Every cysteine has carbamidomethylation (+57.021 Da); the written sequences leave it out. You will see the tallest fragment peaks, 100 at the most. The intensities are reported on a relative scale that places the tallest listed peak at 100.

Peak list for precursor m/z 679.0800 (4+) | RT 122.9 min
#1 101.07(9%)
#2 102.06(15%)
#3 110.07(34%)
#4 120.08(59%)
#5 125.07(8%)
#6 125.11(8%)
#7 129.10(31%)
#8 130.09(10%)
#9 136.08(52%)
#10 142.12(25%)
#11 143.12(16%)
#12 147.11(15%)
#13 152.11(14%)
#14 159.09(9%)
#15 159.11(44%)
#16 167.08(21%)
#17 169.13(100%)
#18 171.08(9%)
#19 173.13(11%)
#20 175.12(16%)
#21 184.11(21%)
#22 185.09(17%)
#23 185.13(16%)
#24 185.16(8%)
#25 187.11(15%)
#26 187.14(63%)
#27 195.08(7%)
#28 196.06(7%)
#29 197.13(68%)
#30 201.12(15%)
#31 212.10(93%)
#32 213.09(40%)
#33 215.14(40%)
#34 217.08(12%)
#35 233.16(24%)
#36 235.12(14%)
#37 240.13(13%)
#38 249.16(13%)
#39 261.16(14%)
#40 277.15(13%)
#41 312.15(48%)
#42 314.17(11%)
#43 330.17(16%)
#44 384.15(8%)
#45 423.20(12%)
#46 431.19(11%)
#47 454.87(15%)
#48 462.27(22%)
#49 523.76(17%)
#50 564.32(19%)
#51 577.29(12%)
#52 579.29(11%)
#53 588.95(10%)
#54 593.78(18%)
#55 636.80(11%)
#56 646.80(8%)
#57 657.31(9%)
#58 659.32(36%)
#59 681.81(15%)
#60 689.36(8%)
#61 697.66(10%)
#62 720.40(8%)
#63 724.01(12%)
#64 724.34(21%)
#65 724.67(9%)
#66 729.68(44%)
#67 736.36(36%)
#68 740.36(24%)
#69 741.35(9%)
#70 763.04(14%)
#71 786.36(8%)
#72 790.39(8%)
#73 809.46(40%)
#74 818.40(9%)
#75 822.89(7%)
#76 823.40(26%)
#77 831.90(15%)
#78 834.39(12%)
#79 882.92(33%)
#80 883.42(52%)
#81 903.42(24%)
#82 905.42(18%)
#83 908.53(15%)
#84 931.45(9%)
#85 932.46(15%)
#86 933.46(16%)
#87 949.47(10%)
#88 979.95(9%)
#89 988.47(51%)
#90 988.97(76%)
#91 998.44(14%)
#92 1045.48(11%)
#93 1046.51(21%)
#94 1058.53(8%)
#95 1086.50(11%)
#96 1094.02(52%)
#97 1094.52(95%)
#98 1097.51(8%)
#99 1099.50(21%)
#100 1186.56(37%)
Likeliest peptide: LTDPVPN(+0.98)PNPHESKPWYYDSLSR
How sure: about even, 60%
Alternative assignments: LTDPVPNPN(+0.98)PHESKPWYYDSLSR - less likely, 25%; LTDPVPNPNPHESKPWYYDSLSR selected as M+1 - less likely, 15%
Source protein: 1-phosphatidylinositol 4,5-bisphosphate phosphodiesterase gamma-2 (PLCG2, P16885); Residues: 631-653; Taxon: Homo sapiens; Precursor neutral mass: 2712.291 Da
Explained peaks for the leading candidate:
175.12,y1
462.27,y4
577.29,y5
740.36,y6
903.42,y7
1186.56,y9
593.78,y9++
834.39,y13++
882.92,y14++
588.95,y14+++
988.47,y16++
659.32,y16+++
697.66,y17+++
1094.52,y18++
763.04,y19+++
215.14,b2
330.17,b3
949.47,b9
1046.51,b10
979.95,y16-NH3++
197.13,b2-H2O
312.15,b3-H2O
818.40,b8-NH3
931.45,b9-H2O
187.14,a2
579.29,internal PHESK
102.06,immonium E
110.07,immonium H
136.08,immonium Y
159.09,immonium W
883.42,y14++ 13C
988.97,y16++ 13C

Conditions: The material is from Homo sapiens. Recorded for this sample: material: formalin-fixed paraffin-embedded tumor tissue; clinical group: diffuse large B-cell lymphoma; mixed: patient tumor and super-SILAC cell line standard; extract: tryptic peptides, strong anion exchange fractionation. The proteins were cleaved with trypsin. The spectra were recorded with HCD fragmentation.